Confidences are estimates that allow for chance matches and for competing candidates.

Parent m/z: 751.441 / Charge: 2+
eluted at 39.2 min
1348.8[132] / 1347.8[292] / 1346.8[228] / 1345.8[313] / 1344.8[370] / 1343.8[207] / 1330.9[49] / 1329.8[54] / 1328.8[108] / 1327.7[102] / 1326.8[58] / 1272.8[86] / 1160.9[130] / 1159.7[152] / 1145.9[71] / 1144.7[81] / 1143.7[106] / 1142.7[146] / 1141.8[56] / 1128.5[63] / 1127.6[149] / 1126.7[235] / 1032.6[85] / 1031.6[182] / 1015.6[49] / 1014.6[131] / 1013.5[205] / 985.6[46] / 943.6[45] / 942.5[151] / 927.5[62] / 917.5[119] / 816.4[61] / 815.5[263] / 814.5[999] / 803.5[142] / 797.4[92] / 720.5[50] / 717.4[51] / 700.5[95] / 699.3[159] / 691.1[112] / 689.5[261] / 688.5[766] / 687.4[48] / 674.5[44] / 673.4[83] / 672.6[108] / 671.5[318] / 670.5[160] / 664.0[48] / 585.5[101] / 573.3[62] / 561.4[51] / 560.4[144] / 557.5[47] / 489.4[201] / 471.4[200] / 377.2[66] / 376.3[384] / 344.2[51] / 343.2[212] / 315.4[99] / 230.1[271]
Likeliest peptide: [TMT6plex]-LQNNDQALK[TMT6plex] (0.99)
Modifications: a TMT 6/10/11-plex tag on the N-terminus and a TMT 6/10/11-plex tag on K9
Share of listed intensity explained: 67%
Bonds covered: 8 of 8
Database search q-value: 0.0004
Protein match: Uncharacterized protein (PECAL_5P27350, A0A8J2T1V6)
Position in protein: 687-695
Taxon: Pelagomonas calceolata
What each peak is:
1348.8[132] <?> / 1347.8[292] <?> / 1346.8[228] <?> / 1345.8[313] <?> / 1344.8[370] <?> / 1343.8[207] <?> / 1330.9[49] <?> / 1329.8[54] <?> / 1328.8[108] <?> / 1327.7[102] <?> / 1326.8[58] <?> / 1272.8[86] <?> / 1160.9[130] <y8+ iso1> / 1159.7[152] <y8+> / 1145.9[71] <?> / 1144.7[81] <?> / 1143.7[106] <y8-NH3+ iso1> / 1142.7[146] <y8-NH3+> / 1141.8[56] <y8-H2O+> / 1128.5[63] <?> / 1127.6[149] <b8+ iso1> / 1126.7[235] <b8+> / 1032.6[85] <y7+ iso1> / 1031.6[182] <y7+> / 1015.6[49] <?> / 1014.6[131] <?> / 1013.5[205] <b7+> / 985.6[46] <a7+> / 943.6[45] <b6+ iso1> / 942.5[151] <b6+> / 927.5[62] <?> / 917.5[119] <y6+> / 816.4[61] <?> / 815.5[263] <b5+ iso1> / 814.5[999] <b5+> / 803.5[142] <y5+> / 797.4[92] <b5-NH3+> / 720.5[50] <?> / 717.4[51] <?> / 700.5[95] <b4+ iso1> / 699.3[159] <b4+> / 691.1[112] <?> / 689.5[261] <y4+ iso1> / 688.5[766] <y4+> / 687.4[48] <?> / 674.5[44] <?> / 673.4[83] <?> / 672.6[108] <y4-NH3+ iso1> / 671.5[318] <y4-NH3+> / 670.5[160] <y4-H2O+> / 664.0[48] <?> / 585.5[101] <b3+> / 573.3[62] <?> / 561.4[51] <y3+ iso1> / 560.4[144] <y3+> / 557.5[47] <a3+> / 489.4[201] <y2+> / 471.4[200] <b2+> / 377.2[66] <y1+ iso1> / 376.3[384] <y1+> / 344.2[51] <?> / 343.2[212] <b1+> / 315.4[99] <a1+> / 230.1[271] <?>

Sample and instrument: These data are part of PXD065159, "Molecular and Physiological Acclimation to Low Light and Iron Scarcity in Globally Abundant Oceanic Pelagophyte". Source species: Pelagomonas calceolata. Recorded for this sample: strain: CCMP1756; material: cells; medium: Aquil synthetic seawater; mixed conditions: iron replete, deplete and resupply at high and low light, day and night, plus pooled reference; fraction: 9. Digestion was done with trypsin. Run on LTQ Orbitrap Velos, fragmented with CID. Fragment m/z values are accurate only to about 0.5.